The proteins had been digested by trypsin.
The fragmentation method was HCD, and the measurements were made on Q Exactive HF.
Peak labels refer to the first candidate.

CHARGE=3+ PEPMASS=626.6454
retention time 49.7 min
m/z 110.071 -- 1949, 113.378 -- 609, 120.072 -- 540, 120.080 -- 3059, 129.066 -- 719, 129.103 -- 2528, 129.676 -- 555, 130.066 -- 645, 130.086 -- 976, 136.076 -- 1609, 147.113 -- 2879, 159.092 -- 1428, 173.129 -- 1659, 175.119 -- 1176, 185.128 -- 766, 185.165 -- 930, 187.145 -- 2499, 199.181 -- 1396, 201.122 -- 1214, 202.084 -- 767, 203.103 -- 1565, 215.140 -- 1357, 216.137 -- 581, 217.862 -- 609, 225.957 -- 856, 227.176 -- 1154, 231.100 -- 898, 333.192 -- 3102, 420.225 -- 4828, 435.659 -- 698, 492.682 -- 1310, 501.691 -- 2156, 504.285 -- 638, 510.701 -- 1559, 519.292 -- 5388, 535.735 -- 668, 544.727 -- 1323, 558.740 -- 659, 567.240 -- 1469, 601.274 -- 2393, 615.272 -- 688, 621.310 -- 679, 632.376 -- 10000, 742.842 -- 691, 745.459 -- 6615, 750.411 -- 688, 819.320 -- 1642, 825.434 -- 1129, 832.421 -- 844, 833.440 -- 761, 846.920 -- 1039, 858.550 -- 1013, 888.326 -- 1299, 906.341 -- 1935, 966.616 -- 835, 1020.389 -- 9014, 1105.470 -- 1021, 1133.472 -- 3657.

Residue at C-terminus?
It is lysine (K).

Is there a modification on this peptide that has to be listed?
No, nothing to report.

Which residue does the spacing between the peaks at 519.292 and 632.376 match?
A residue mass of 113.084, that of leucine or isoleucine (L/I), matches the observed gap of 113.084.

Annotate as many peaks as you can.
  129.103 y(1)-H2O
  130.086 y(1)-NH3
  147.113 y(1)
  159.092 imm(W)
  199.181 internal LL-CO
  202.084 internal SN
  203.103 a(2)
  227.176 internal LL
  231.100 b(2)
  333.192 y(2)
  420.225 y(3)
  501.691 b(9)-H2O^2
  510.701 b(9)^2
  519.292 y(4)
  567.240 b(10)^2
  615.272 b(11)-NH3^2
  632.376 y(5)
  745.459 y(6)
  819.320 b(7)
  858.550 y(7)
  888.326 b(8)-H2O
  906.341 b(8)
  1020.389 b(9)
  1105.470 a(10)
  1133.472 b(10)

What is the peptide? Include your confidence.
#1 TEDRDDSSNLLLVSWK (prob. 0.99)

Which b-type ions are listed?
b2, b7, b8, b9 and b10.